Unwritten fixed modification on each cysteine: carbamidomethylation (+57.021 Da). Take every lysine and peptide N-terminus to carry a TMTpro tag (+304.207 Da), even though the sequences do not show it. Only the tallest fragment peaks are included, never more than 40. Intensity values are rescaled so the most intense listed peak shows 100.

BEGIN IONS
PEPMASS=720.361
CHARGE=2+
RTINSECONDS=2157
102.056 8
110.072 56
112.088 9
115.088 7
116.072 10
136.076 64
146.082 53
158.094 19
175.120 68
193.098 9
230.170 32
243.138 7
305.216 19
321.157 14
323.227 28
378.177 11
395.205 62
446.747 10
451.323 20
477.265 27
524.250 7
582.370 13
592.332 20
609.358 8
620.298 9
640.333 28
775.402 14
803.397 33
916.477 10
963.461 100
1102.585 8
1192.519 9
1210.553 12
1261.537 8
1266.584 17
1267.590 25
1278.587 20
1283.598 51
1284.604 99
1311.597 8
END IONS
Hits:
1) GDYYLEGYR, 99%
Molecular formula: C60[13C]7H95N13[15N]2O20
Monoisotopic mass: 1438.7053 Da
Cleavages seen: 6 of 8
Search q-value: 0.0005
Taxon: Mus musculus
Observed mass: 1438.707 Da
Order not fixed by the main ion series: G1-D2, G7-Y8
Matched peaks:
immonium E: 102.06
immonium R-NH3: 112.09
immonium Y: 136.08
y1-NH3: 158.09
y1: 175.12
intact tag: 305.22
y2-NH3: 321.16
y3-NH3: 378.18
y3: 395.21
b2: 477.27
y4: 524.25
b3: 640.33
a4: 775.40
b4: 803.40
b5: 916.48
y7: 963.46

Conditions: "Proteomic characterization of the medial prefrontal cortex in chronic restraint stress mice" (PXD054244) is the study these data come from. Sample source (organism): Mus musculus. Conditions of this sample: material: medial prefrontal cortex. Digestion protease: trypsin. Which instrument? Orbitrap Fusion Lumos.